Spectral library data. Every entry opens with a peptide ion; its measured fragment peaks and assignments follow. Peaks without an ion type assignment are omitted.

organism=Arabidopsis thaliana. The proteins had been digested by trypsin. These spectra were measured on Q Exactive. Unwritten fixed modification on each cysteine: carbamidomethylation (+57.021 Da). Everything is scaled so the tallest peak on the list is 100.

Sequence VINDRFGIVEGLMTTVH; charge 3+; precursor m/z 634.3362
-----
457.239 23.1 "y4"
588.279 25.9 "y5"
758.384 30.3 "y7"
774.426 11.2 "a7"
802.412 64.5 "b7"
844.925 59.8 "y15++"
915.505 100.0 "b8"
1014.573 23.1 "b9"
1143.614 11.4 "b10"
1200.634 56.6 "b11"
-----
Match probability: 99%